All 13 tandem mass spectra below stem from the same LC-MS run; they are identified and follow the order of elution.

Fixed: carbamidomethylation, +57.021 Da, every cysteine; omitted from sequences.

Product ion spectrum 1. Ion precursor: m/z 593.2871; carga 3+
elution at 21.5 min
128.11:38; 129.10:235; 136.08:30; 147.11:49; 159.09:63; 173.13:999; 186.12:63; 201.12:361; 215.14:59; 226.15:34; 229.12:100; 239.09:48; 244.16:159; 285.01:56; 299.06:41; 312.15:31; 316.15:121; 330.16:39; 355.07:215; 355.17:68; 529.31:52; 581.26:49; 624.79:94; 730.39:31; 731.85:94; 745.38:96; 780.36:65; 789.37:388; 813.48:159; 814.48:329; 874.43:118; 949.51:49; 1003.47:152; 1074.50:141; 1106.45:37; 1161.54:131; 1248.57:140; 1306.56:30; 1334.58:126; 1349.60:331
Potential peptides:
#1 TVDLTSSAEESEREPK (confidence 0.99)
Protein: Ysc84 actin-binding domain-containing protein (SMACR_09329, A0A8S8ZF50)
Taxon: Sordaria macrospora
Neutral mass: 1776.839 Da
Stretches of unproven order: T1-V2, S11-E12, R13-E14
Assigned peaks:
128.11:38 unknown; 129.10:235 y1-H2O; 136.08:30 unknown; 147.11:49 y1; 159.09:63 unknown; 173.13:999 a2; 186.12:63 unknown; 201.12:361 b2; 215.14:59 internal-LT; 226.15:34 y2-H2O; 229.12:100 internal-DL; 239.09:48 unknown; 244.16:159 y2; 285.01:56 unknown; 299.06:41 unknown; 312.15:31 internal-DLT-H2O; 316.15:121 b3; 330.16:39 internal-DLT; 355.07:215 unknown; 355.17:68 unknown; 529.31:52 y4; 581.26:49 y10 2+; 624.79:94 y11 2+; 730.39:31 unknown; 731.85:94 y13 2+; 745.38:96 y6; 780.36:65 y14-H2O 2+; 789.37:388 y14 2+; 813.48:159 unknown; 814.48:329 unknown; 874.43:118 y7; 949.51:49 unknown; 1003.47:152 y8; 1074.50:141 y9; 1106.45:37 unknown; 1161.54:131 y10; 1248.57:140 y11; 1306.56:30 unknown; 1334.58:126 unknown; 1349.60:331 y12

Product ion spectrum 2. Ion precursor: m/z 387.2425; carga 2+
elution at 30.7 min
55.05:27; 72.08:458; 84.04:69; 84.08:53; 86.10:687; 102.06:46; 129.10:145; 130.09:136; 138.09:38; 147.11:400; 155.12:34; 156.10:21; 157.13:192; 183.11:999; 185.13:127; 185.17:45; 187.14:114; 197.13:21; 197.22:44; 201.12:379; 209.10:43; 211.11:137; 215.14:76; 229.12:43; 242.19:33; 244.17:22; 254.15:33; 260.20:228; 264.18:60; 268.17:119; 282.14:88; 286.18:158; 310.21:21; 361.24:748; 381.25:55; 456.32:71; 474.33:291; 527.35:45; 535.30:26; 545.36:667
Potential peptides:
#1 EVALTLK (confidence 0.99)
Protein: threonine--tRNA ligase (SMACR_03505, A0A8S8ZFC1)
Taxon: Sordaria macrospora
Neutral mass: 772.470 Da
Stretches of unproven order: E1-V2
Assigned peaks:
55.05:27 unknown; 72.08:458 immonium V; 84.04:69 immonium E-H2O; 84.08:53 immonium K-NH3; 86.10:687 immonium L/I; 102.06:46 a1; 129.10:145 y1-H2O; 130.09:136 y1-NH3; 138.09:38 unknown; 147.11:400 y1; 155.12:34 unknown; 156.10:21 unknown; 157.13:192 internal-AL-CO; 183.11:999 unknown; 185.13:127 internal-AL; 185.17:45 unknown; 187.14:114 internal-LT-CO; 197.13:21 internal-LT-H2O; 197.22:44 unknown; 201.12:379 a2; 209.10:43 unknown; 211.11:137 b2-H2O; 215.14:76 internal-LT; 229.12:43 b2; 242.19:33 y2-H2O; 244.17:22 unknown; 254.15:33 unknown; 260.20:228 y2; 264.18:60 y5-H2O 2+; 268.17:119 internal-ALT-H2O; 282.14:88 b3-H2O; 286.18:158 internal-ALT; 310.21:21 unknown; 361.24:748 y3; 381.25:55 unknown; 456.32:71 y4-H2O; 474.33:291 y4; 527.35:45 y5-H2O; 535.30:26 unknown; 545.36:667 y5

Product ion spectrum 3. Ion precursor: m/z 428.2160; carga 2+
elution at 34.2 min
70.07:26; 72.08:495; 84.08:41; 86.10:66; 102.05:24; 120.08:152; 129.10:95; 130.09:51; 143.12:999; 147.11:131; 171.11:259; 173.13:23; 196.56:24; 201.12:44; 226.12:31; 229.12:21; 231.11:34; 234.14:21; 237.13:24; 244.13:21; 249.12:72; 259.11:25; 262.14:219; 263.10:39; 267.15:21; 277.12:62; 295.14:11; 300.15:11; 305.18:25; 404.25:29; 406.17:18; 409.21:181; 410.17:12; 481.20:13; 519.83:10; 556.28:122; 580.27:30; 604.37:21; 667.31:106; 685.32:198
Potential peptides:
#1 AVEFFDK (confidence 0.99)
Protein: Tetratricopeptide repeat protein 1 (SMACR_08103, A0A8S8ZQF8)
Taxon: Sordaria macrospora
Neutral mass: 854.417 Da
Stretches of unproven order: A1-V2
Assigned peaks:
70.07:26 unknown; 72.08:495 immonium V; 84.08:41 immonium K-NH3; 86.10:66 unknown; 102.05:24 immonium E; 120.08:152 immonium F; 129.10:95 y1-H2O; 130.09:51 y1-NH3; 143.12:999 a2; 147.11:131 y1; 171.11:259 b2; 173.13:23 unknown; 196.56:24 unknown; 201.12:44 internal-VE-CO; 226.12:31 unknown; 229.12:21 internal-VE; 231.11:34 unknown; 234.14:21 unknown; 237.13:24 unknown; 244.13:21 y2-H2O; 249.12:72 internal-EF-CO; 259.11:25 internal-EF-H2O; 262.14:219 y2; 263.10:39 internal-FD; 267.15:21 internal-FF-CO; 277.12:62 internal-EF; 295.14:11 internal-FF; 300.15:11 b3; 305.18:25 unknown; 404.25:29 unknown; 406.17:18 unknown; 409.21:181 y3; 410.17:12 internal-FFD; 481.20:13 unknown; 519.83:10 unknown; 556.28:122 y4; 580.27:30 unknown; 604.37:21 unknown; 667.31:106 y5-H2O; 685.32:198 y5

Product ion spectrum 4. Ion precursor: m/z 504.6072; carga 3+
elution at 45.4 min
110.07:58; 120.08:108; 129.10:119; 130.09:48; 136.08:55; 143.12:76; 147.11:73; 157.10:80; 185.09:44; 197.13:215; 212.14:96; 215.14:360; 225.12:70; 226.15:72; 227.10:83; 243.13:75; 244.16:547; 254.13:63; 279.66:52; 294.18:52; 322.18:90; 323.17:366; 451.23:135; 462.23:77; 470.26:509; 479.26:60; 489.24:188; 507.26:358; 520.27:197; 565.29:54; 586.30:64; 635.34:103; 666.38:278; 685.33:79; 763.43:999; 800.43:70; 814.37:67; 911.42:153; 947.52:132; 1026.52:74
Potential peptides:
#1 ELPPQPSPPVPEPK (confidence 0.99)
Protein: Chitin biosynthesis protein CHS5 (SMACR_05204, A0A8S8ZQU9)
Taxon: Sordaria macrospora
Neutral mass: 1510.800 Da
Stretches of unproven order: E1-L2, P3-Q5, P6-S7, P9-V10, P11-E12
Assigned peaks:
110.07:58 unknown; 120.08:108 unknown; 129.10:119 y1-H2O; 130.09:48 y1-NH3; 136.08:55 unknown; 143.12:76 unknown; 147.11:73 y1; 157.10:80 internal-PS-CO; 185.09:44 internal-PS; 197.13:215 internal-PV; 212.14:96 unknown; 215.14:360 a2; 225.12:70 b2-H2O; 226.15:72 y2-H2O; 227.10:83 internal-PE; 243.13:75 b2; 244.16:547 y2; 254.13:63 unknown; 279.66:52 unknown; 294.18:52 internal-PPV; 322.18:90 b3-H2O; 323.17:366 internal-PPQ; 451.23:135 unknown; 462.23:77 unknown; 470.26:509 y4; 479.26:60 unknown; 489.24:188 unknown; 507.26:358 internal-PPQPS; 520.27:197 internal-PPVPE; 565.29:54 b5; 586.30:64 unknown; 635.34:103 y12 2+; 666.38:278 y6; 685.33:79 unknown; 763.43:999 y7; 800.43:70 unknown; 814.37:67 unknown; 911.42:153 unknown; 947.52:132 y9; 1026.52:74 unknown

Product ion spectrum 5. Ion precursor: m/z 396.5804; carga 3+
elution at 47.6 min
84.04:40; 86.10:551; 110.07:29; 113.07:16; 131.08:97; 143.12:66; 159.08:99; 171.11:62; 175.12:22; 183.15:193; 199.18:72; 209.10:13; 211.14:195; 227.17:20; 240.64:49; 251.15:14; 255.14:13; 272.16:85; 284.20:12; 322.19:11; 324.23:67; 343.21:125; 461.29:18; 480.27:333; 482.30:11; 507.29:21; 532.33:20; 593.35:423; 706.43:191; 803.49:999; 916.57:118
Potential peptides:
#1 TGILPIIHAPR (confidence 0.99)
Protein: USP domain-containing protein (SMACR_06496, A0A8S8ZJD6)
Taxon: Sordaria macrospora
Neutral mass: 1186.719 Da
Stretches of unproven order: T1-G2
Assigned peaks:
84.04:40 unknown; 86.10:551 immonium L/I; 110.07:29 immonium H; 113.07:16 unknown; 131.08:97 a2; 143.12:66 internal-GI-CO; 159.08:99 b2; 171.11:62 internal-GI; 175.12:22 y1; 183.15:193 internal-LP-CO; 199.18:72 internal-IL-CO; 209.10:13 internal-HA; 211.14:195 internal-LP; 227.17:20 internal-IL; 240.64:49 y4 2+; 251.15:14 internal-IH; 255.14:13 y2-NH3; 272.16:85 b3; 284.20:12 internal-GIL; 322.19:11 internal-IHA; 324.23:67 internal-ILP; 343.21:125 y3; 461.29:18 internal-PIIH; 480.27:333 y4; 482.30:11 b5; 507.29:21 unknown; 532.33:20 internal-PIIHA; 593.35:423 y5; 706.43:191 y6; 803.49:999 y7; 916.57:118 b9

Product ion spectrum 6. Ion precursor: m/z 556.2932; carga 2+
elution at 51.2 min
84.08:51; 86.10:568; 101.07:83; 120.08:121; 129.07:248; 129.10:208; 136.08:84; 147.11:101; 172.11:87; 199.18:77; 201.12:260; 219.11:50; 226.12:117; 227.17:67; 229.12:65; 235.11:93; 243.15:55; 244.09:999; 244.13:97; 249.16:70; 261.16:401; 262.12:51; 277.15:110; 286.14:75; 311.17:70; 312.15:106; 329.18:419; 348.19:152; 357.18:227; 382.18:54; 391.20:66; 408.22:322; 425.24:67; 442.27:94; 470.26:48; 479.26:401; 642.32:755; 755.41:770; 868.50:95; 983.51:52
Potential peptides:
#1 AGDILYAFNK (confidence 0.99)
Protein: eIF-2-alpha kinase activator GCN1 (SMACR_07644, A0A8S8ZWV6)
Taxon: Sordaria macrospora
Neutral mass: 1110.572 Da
Stretches of unproven order: A1-G2
Assigned peaks:
84.08:51 immonium K-NH3; 86.10:568 immonium L/I; 101.07:83 a2; 120.08:121 immonium F; 129.07:248 b2; 129.10:208 y1-H2O; 136.08:84 immonium Y; 147.11:101 y1; 172.11:87 unknown; 199.18:77 internal-IL-CO; 201.12:260 internal-DI-CO; 219.11:50 internal-AF; 226.12:117 unknown; 227.17:67 internal-IL; 229.12:65 internal-DI; 235.11:93 internal-YA; 243.15:55 y2-H2O; 244.09:999 b3; 244.13:97 y2-NH3; 249.16:70 internal-LY-CO; 261.16:401 y2; 262.12:51 internal-FN; 277.15:110 internal-LY; 286.14:75 internal-GDI; 311.17:70 unknown; 312.15:106 unknown; 329.18:419 a4; 348.19:152 internal-LYA; 357.18:227 b4; 382.18:54 internal-YAF; 391.20:66 y3-NH3; 408.22:322 y3; 425.24:67 unknown; 442.27:94 a5; 470.26:48 b5; 479.26:401 y4; 642.32:755 y5; 755.41:770 y6; 868.50:95 y7; 983.51:52 y8

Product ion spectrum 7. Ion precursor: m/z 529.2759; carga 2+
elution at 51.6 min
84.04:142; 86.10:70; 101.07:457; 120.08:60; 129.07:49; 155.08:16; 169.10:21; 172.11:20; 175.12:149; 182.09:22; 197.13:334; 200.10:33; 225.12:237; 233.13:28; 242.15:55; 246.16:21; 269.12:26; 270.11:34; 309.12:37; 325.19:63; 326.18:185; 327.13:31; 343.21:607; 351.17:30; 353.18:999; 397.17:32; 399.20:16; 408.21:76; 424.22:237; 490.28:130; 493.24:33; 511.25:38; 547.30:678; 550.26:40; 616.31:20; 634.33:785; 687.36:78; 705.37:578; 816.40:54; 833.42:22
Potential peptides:
#1 (pyro)-QIQASGFPAR (confidence 0.99)
Protein: guanylate kinase (SMACR_01050, A0A8S8ZW15)
Taxon: Sordaria macrospora
Neutral mass: 1056.537 Da
Stretches of unproven order: Q1-I2
Assigned peaks:
84.04:142 a1; 86.10:70 immonium L/I; 101.07:457 immonium Q; 120.08:60 immonium F; 129.07:49 unknown; 155.08:16 unknown; 169.10:21 internal-PA; 172.11:20 internal-QA-CO; 175.12:149 y1; 182.09:22 unknown; 197.13:334 a2; 200.10:33 internal-QA; 225.12:237 b2; 233.13:28 unknown; 242.15:55 internal-IQ; 246.16:21 y2; 269.12:26 unknown; 270.11:34 unknown; 309.12:37 unknown; 325.19:63 a3; 326.18:185 y3-NH3; 327.13:31 unknown; 343.21:607 y3; 351.17:30 unknown; 353.18:999 b3; 397.17:32 unknown; 399.20:16 unknown; 408.21:76 y8-H2O 2+; 424.22:237 b4; 490.28:130 y4; 493.24:33 b5-H2O; 511.25:38 b5; 547.30:678 y5; 550.26:40 b6-H2O; 616.31:20 unknown; 634.33:785 y6; 687.36:78 unknown; 705.37:578 y7; 816.40:54 y8-NH3; 833.42:22 y8

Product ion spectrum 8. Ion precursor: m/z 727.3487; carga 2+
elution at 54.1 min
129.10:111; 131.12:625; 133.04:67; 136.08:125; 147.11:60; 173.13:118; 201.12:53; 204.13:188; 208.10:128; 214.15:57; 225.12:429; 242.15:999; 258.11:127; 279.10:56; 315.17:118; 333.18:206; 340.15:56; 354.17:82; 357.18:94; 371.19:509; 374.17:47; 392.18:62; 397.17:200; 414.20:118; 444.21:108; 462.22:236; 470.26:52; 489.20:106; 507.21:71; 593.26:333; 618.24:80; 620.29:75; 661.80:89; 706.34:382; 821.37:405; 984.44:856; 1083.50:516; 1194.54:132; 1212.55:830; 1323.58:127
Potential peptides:
#1 LQEVYDLMEEGK (confidence 0.99)
Protein: alcohol dehydrogenase (SMACR_02442, A0A8S8ZTK0)
Taxon: Sordaria macrospora
Neutral mass: 1452.683 Da
Stretches of unproven order: L1-Q2
Assigned peaks:
129.10:111 y1-H2O; 131.12:625 unknown; 133.04:67 unknown; 136.08:125 immonium Y; 147.11:60 y1; 173.13:118 unknown; 201.12:53 unknown; 204.13:188 y2; 208.10:128 unknown; 214.15:57 a2; 225.12:429 b2-NH3; 242.15:999 b2; 258.11:127 internal-QE; 279.10:56 internal-YD; 315.17:118 y3-H2O; 333.18:206 y3; 340.15:56 unknown; 354.17:82 b3-NH3; 357.18:94 internal-QEV; 371.19:509 b3; 374.17:47 internal-LME; 392.18:62 internal-EVY; 397.17:200 unknown; 414.20:118 unknown; 444.21:108 y4-H2O; 462.22:236 y4; 470.26:52 b4; 489.20:106 unknown; 507.21:71 internal-EVYD; 593.26:333 y5; 618.24:80 unknown; 620.29:75 unknown; 661.80:89 y11-H2O 2+; 706.34:382 y6; 821.37:405 y7; 984.44:856 y8; 1083.50:516 y9; 1194.54:132 y10-H2O; 1212.55:830 y10; 1323.58:127 y11-NH3

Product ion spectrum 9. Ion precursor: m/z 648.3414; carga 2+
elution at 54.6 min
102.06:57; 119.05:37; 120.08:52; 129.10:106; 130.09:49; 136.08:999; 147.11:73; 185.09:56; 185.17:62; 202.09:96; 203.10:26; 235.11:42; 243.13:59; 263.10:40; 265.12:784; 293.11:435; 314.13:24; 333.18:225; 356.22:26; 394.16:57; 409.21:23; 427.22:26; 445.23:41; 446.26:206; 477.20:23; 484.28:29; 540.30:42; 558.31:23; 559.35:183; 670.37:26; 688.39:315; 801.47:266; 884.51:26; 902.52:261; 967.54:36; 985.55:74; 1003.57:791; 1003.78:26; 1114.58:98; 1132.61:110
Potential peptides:
#1 YETTLELLGEK (confidence 0.99)
Protein: TATA element modulatory factor 1 TATA binding domain-containing protein (SMACR_00482, A0A8S9A1P1)
Taxon: Sordaria macrospora
Neutral mass: 1294.668 Da
Stretches of unproven order: G9-E10
Assigned peaks:
102.06:57 immonium E; 119.05:37 unknown; 120.08:52 unknown; 129.10:106 y1-H2O; 130.09:49 y1-NH3; 136.08:999 immonium Y; 147.11:73 y1; 185.09:56 internal-TT-H2O; 185.17:62 unknown; 202.09:96 unknown; 203.10:26 internal-TT; 235.11:42 unknown; 243.13:59 internal-LE; 263.10:40 unknown; 265.12:784 a2; 293.11:435 b2; 314.13:24 unknown; 333.18:225 y3; 356.22:26 internal-LEL; 394.16:57 b3; 409.21:23 unknown; 427.22:26 unknown; 445.23:41 internal-ETTL; 446.26:206 y4; 477.20:23 b4-H2O; 484.28:29 unknown; 540.30:42 unknown; 558.31:23 unknown; 559.35:183 y5; 670.37:26 y6-H2O; 688.39:315 y6; 801.47:266 y7; 884.51:26 y8-H2O; 902.52:261 y8; 967.54:36 unknown; 985.55:74 y9-H2O; 1003.57:791 y9; 1003.78:26 unknown; 1114.58:98 unknown; 1132.61:110 y10

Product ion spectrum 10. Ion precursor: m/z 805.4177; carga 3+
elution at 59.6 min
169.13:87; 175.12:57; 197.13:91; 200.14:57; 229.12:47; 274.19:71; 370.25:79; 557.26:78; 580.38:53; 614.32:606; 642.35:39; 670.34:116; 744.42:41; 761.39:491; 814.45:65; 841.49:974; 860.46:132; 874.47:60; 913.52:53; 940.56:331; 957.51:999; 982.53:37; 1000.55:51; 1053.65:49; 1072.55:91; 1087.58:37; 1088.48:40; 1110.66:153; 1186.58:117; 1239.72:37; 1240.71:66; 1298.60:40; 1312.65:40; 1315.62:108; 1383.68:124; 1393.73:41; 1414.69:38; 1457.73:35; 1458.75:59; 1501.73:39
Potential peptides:
#1 GLKAPISM(ox)VSVENDPVFPNEVR (confidence 0.99)
Protein: Dienelactone hydrolase domain-containing protein (SMACR_06577, A0A8S8ZXI1)
Taxon: Sordaria macrospora
Neutral mass: 2413.231 Da
Stretches of unproven order: G1-A4, P5-I6, S7-M8, P18-E20
Assigned peaks:
169.13:87 internal-PV-CO; 175.12:57 y1; 197.13:91 internal-PV; 200.14:57 internal-KA; 229.12:47 internal-VE; 274.19:71 y2; 370.25:79 b4; 557.26:78 unknown; 580.38:53 b6; 614.32:606 y5; 642.35:39 unknown; 670.34:116 unknown; 744.42:41 unknown; 761.39:491 y6; 814.45:65 b8; 841.49:974 unknown; 860.46:132 y7; 874.47:60 unknown; 913.52:53 b9; 940.56:331 unknown; 957.51:999 y8; 982.53:37 b10-H2O; 1000.55:51 b10; 1053.65:49 unknown; 1072.55:91 y9; 1087.58:37 unknown; 1088.48:40 unknown; 1110.66:153 unknown; 1186.58:117 y10; 1239.72:37 unknown; 1240.71:66 unknown; 1298.60:40 y11-NH3; 1312.65:40 unknown; 1315.62:108 y11; 1383.68:124 unknown; 1393.73:41 b14-CH4SO; 1414.69:38 y12; 1457.73:35 b14; 1458.75:59 unknown; 1501.73:39 y13

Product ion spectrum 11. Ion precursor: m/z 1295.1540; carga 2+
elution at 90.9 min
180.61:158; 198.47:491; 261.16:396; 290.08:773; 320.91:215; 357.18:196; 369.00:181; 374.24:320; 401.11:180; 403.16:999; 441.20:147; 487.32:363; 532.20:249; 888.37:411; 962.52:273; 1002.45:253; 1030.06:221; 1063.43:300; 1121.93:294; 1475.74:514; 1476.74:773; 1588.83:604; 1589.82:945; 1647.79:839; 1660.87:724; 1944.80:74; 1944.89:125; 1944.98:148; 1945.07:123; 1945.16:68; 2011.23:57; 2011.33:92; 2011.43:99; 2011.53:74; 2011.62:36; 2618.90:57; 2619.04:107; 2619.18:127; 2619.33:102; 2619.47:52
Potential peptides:
#1 IECEIGDLALTDNIDDTTILLNK (confidence 0.85)
Protein: Uncharacterized protein (SMACR_03655, A0A8S8ZZW3)
Taxon: Sordaria macrospora
Neutral mass: 2588.293 Da
Stretches of unproven order: I1-C3, G6-A9, T11-I19, N22-K23
Assigned peaks:
180.61:158 unknown; 198.47:491 unknown; 261.16:396 y2; 290.08:773 unknown; 320.91:215 unknown; 357.18:196 unknown; 369.00:181 unknown; 374.24:320 y3; 401.11:180 unknown; 403.16:999 b3; 441.20:147 unknown; 487.32:363 y4; 532.20:249 b4; 888.37:411 unknown; 962.52:273 unknown; 1002.45:253 unknown; 1030.06:221 unknown; 1063.43:300 unknown; 1121.93:294 unknown; 1475.74:514 y13; 1476.74:773 y13 13C; 1588.83:604 y14; 1589.82:945 y14 13C; 1647.79:839 unknown; 1660.87:724 unknown; 1944.80:74 unknown; 1944.89:125 unknown; 1944.98:148 y18; 1945.07:123 unknown; 1945.16:68 unknown; 2011.23:57 unknown; 2011.33:92 unknown; 2011.43:99 unknown; 2011.53:74 unknown; 2011.62:36 unknown; 2618.90:57 unknown; 2619.04:107 unknown; 2619.18:127 unknown; 2619.33:102 unknown; 2619.47:52 unknown

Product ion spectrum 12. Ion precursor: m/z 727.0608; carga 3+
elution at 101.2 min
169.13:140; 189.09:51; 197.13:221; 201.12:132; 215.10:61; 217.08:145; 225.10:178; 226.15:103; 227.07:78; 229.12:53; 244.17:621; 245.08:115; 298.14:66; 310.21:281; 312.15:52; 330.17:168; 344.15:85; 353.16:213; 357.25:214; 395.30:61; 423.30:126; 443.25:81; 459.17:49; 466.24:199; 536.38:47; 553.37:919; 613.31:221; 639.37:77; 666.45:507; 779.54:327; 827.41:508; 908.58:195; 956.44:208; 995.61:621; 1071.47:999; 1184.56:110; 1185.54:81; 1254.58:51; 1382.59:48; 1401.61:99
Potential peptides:
#1 SHQLFDVEDISELLPVLPK (confidence 0.99)
Protein: F-box protein (SMACR_08440, A0A8S8ZHA0)
Taxon: Sordaria macrospora
Neutral mass: 2178.161 Da
Stretches of unproven order: S1-H2, D6-V7, P15-V16, P18-K19
Assigned peaks:
169.13:140 internal-PV-CO; 189.09:51 internal-SE-CO; 197.13:221 internal-PV; 201.12:132 internal-IS; 215.10:61 internal-DV; 217.08:145 internal-SE; 225.10:178 b2; 226.15:103 y2-H2O; 227.07:78 internal-ED-H2O; 229.12:53 internal-VE; 244.17:621 y2; 245.08:115 internal-ED; 298.14:66 unknown; 310.21:281 internal-LPV; 312.15:52 internal-ISE-H2O; 330.17:168 internal-ISE; 344.15:85 internal-DVE; 353.16:213 b3; 357.25:214 y3; 395.30:61 unknown; 423.30:126 internal-LLPV; 443.25:81 internal-ISEL; 459.17:49 internal-DVED; 466.24:199 b4; 536.38:47 unknown; 553.37:919 y5; 613.31:221 b5; 639.37:77 unknown; 666.45:507 y6; 779.54:327 y7; 827.41:508 b7; 908.58:195 y8; 956.44:208 b8; 995.61:621 y9; 1071.47:999 b9; 1184.56:110 b10; 1185.54:81 unknown; 1254.58:51 unknown; 1382.59:48 unknown; 1401.61:99 unknown

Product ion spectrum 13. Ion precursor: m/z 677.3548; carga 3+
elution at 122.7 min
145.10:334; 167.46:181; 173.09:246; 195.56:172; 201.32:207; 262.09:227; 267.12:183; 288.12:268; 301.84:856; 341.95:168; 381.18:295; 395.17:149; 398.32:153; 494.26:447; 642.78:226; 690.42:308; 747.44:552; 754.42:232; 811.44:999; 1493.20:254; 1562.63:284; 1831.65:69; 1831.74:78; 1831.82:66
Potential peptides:
#1 TADYLAESLAALGFIIM(ox)SK (confidence 0.90)
Protein: Glutamate decarboxylase (SMACR_12755, A0A8S8ZNC3)
Taxon: Sordaria macrospora
Neutral mass: 2029.043 Da
Stretches of unproven order: T1-A2, Y4-L12, F14-I15, M17-K19
Assigned peaks:
145.10:334 a2; 167.46:181 unknown; 173.09:246 b2; 195.56:172 unknown; 201.32:207 unknown; 262.09:227 unknown; 267.12:183 unknown; 288.12:268 b3; 301.84:856 unknown; 341.95:168 unknown; 381.18:295 y3; 395.17:149 unknown; 398.32:153 unknown; 494.26:447 y4; 642.78:226 unknown; 690.42:308 unknown; 747.44:552 y7-CH4SO; 754.42:232 y6; 811.44:999 y7; 1493.20:254 unknown; 1562.63:284 unknown; 1831.65:69 unknown; 1831.74:78 unknown; 1831.82:66 unknown

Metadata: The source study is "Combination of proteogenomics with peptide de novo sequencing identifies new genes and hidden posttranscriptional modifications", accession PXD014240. The sample analysed here came from Sordaria macrospora. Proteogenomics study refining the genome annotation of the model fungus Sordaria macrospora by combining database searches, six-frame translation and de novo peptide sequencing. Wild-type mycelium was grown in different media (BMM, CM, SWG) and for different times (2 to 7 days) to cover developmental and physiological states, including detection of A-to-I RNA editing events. Sample details: strain: R19027 (wild type); genotype: wild type; genome: PRJNA391581; material: mycelium; time: 7 days; medium: BMM liquid medium; method: trypsin digestion, pH 8. The digesting enzyme was trypsin.